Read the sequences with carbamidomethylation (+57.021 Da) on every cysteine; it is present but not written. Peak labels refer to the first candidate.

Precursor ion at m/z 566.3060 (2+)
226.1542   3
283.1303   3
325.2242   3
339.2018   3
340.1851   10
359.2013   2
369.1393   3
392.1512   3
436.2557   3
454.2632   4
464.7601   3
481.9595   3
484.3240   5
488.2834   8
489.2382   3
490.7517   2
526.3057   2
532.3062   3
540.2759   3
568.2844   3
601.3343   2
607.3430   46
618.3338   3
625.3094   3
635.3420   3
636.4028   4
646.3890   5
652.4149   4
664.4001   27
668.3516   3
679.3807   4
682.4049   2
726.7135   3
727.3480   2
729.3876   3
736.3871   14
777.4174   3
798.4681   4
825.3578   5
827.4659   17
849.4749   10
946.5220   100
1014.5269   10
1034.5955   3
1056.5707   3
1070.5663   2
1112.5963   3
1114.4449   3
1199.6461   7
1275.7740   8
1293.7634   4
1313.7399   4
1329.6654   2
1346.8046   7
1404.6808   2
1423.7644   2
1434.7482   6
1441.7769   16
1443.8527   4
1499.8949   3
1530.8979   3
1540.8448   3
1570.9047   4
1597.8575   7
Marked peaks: 283.1303 = y2 +YT; 607.3430 = y5 +PKV; 736.3871 = y6 +E; 946.5220 = y8 +PL; 849.4749 = b8; 464.7601 = y8-18(2+); 1056.5707 = y9-18; 226.1542 = internal-PK; 325.2242 = internal-PKV; 339.2018 = internal-QPL; 340.1851 = internal-PLE; 454.2632 = internal-EPKV; 488.2834 = internal-PKVY; 664.4001 = internal-PLEPKV
Ranking:
1) GQPLEPKVYT	55%
2) something unlisted	45%

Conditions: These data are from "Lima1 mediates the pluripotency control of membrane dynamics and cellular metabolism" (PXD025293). Organism(s): Mus musculus. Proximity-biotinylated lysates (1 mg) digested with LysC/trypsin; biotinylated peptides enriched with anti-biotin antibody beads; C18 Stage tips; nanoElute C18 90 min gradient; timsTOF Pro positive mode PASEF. Experimental condition: treatment: proximity-dependent biotinylation of Lima1 interactors; extract: anti-biotin antibody enrichment of biotinylated peptides. Enzyme: trypsin. What were the spectra measured on? timsTOF Pro. Fragments with a clear isotope pattern were recalculated as singly charged ions.